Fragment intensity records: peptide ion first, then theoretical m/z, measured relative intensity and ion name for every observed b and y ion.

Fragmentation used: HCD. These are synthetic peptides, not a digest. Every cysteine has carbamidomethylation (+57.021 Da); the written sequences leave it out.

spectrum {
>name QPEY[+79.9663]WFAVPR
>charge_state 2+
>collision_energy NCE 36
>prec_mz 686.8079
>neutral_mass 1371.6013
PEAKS
175.119(300) y(1)
226.119(50) b(2)
272.172(1000) y(2)
371.240(300) y(3)
442.277(480) y(4)
589.346(580) y(5)
622.779(70) y(9)^2
775.425(410) y(6)
1018.455(170) y(7)
1147.497(140) y(8)
1244.550(20) y(9)
}

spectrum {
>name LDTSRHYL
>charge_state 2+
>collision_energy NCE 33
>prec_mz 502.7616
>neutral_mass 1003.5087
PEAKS
132.102(550) y(1)
229.118(370) b(2)
295.165(160) y(2)
355.683(170) b(6)^2
388.706(220) y(6)^2
437.214(180) b(7)^2
446.220(300) y(7)^2
573.299(320) b(5)
588.325(70) y(4)
675.357(260) y(5)
710.358(560) b(6)
776.405(830) y(6)
873.421(190) b(7)
891.432(1000) y(7)
}

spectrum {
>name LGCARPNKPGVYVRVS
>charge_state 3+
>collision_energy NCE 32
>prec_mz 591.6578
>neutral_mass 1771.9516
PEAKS
171.113(50) b(2)
312.179(20) y(5)^2
331.143(240) b(3)
402.181(40) b(4)
686.396(1000) y(12)^2
721.915(200) y(13)^2
722.420(150) y(6)
801.930(60) y(14)^2
830.441(80) y(15)^2
}

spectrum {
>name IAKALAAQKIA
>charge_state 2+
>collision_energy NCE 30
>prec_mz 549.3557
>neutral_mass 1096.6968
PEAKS
185.128(390) b(2)
203.139(360) y(2)
313.223(260) b(3)
331.234(300) y(3)
384.261(620) b(4)
448.290(650) b(9)^2
457.295(950) y(9)^2
459.293(120) y(4)
492.814(390) y(10)^2
497.345(440) b(5)
504.832(1000) b(10)^2
530.330(250) y(5)
568.382(350) b(6)
601.367(410) y(6)
639.419(280) b(7)
714.451(350) y(7)
767.477(870) b(8)
785.488(570) y(8)
895.572(580) b(9)
913.583(270) y(9)
984.620(80) y(10)
}

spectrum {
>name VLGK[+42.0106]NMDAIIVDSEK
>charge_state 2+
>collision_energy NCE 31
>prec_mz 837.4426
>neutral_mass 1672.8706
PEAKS
147.113(320) y(1)
213.160(450) b(2)
270.181(100) b(3)
276.155(100) y(2)
363.187(430) y(3)
440.287(170) b(4)
478.214(740) y(4)
554.330(40) b(5)
577.283(910) y(5)
685.370(40) b(6)
690.367(990) y(6)
702.856(70) y(12)^2
731.366(20) y(13)^2
787.908(80) y(14)^2
800.397(30) b(7)
803.451(370) y(7)
871.434(120) b(8)
874.488(510) y(8)
984.518(100) b(9)
989.515(800) y(9)
1097.602(60) b(10)
1120.555(640) y(10)
1234.598(1000) y(11)
1404.704(60) y(12)
1461.725(480) y(13)
}

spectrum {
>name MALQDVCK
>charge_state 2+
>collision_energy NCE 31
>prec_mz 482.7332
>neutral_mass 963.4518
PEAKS
147.113(320) y(1)
203.085(710) b(2)
307.143(520) y(2)
316.169(120) b(3)
325.152(30) y(5)^2
381.694(110) y(6)^2
406.212(240) y(3)
521.239(500) y(4)
649.297(550) y(5)
762.381(1000) y(6)
833.419(900) y(7)
}

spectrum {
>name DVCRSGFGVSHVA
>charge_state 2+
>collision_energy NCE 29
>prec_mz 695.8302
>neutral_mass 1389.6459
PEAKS
189.123(50) y(2)
215.103(20) b(2)
326.182(150) y(3)
413.214(130) y(4)
440.193(20) b(8)^2
489.727(30) b(9)^2
531.234(30) b(4)
533.243(80) b(10)^2
569.304(20) y(6)
588.783(20) y(11)^2
601.772(1000) b(11)^2
618.266(20) b(5)
638.317(90) y(12)^2
651.306(530) b(12)^2
675.288(30) b(6)
822.356(50) b(7)
860.426(20) y(9)
879.378(80) b(8)
978.446(310) b(9)
1065.478(660) b(10)
1202.537(70) b(11)
}

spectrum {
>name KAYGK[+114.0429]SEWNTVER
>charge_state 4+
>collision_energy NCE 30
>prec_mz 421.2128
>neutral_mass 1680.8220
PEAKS
175.119(340) y(1)
200.139(90) b(2)
202.119(10) y(3)^2
252.642(30) y(4)^2
304.162(1000) y(2)
331.685(30) b(5)^2
363.203(90) b(3)
375.201(20) b(6)^2
402.704(80) y(6)^2
403.230(590) y(3)
420.224(140) b(4)
439.722(40) b(7)^2
467.225(20) y(7)^2
504.278(400) y(4)
532.762(30) b(8)^2
589.783(30) b(9)^2
618.321(140) y(5)
640.307(20) b(10)^2
662.362(60) b(5)
749.394(20) b(6)
804.400(30) y(6)
878.437(70) b(7)
1064.516(10) b(8)
}

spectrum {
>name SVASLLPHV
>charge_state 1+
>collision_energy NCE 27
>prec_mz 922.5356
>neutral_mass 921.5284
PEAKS
255.145(70) y(2)
345.177(20) b(4)
352.198(1000) y(3)
458.261(50) b(5)
465.282(80) y(4)
571.345(50) b(6)
578.366(10) y(5)
665.398(20) y(6)
736.435(20) y(7)
805.457(60) b(8)
}

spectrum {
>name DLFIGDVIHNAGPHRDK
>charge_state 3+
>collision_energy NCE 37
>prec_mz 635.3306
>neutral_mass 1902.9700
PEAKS
147.113(50) y(1)
229.118(1000) b(2)
262.140(40) y(2)
355.191(10) y(6)^2
376.187(270) b(3)
418.241(110) y(3)
447.731(40) y(8)^2
516.260(470) y(9)^2
555.300(50) y(4)
572.802(190) y(10)^2
622.336(220) y(11)^2
652.353(190) y(5)
679.850(70) y(12)^2
708.361(660) y(13)^2
709.374(520) y(6)
764.903(320) y(14)^2
780.411(380) y(7)
838.437(150) y(15)^2
879.440(20) b(16)^2
894.454(650) y(8)
1031.513(630) y(9)
1144.597(160) y(10)
1243.665(20) y(11)
1415.714(60) y(13)
}

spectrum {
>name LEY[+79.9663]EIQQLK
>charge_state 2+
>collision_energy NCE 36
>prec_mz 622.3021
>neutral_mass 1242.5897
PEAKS
147.113(750) y(1)
243.134(1000) b(2)
260.197(500) y(2)
388.255(670) y(3)
486.164(940) b(3)
516.314(660) y(4)
615.206(860) b(4)
629.398(590) y(5)
728.290(190) b(5)
758.441(470) y(6)
856.349(100) b(6)
1001.470(850) y(7)
1130.513(240) y(8)
}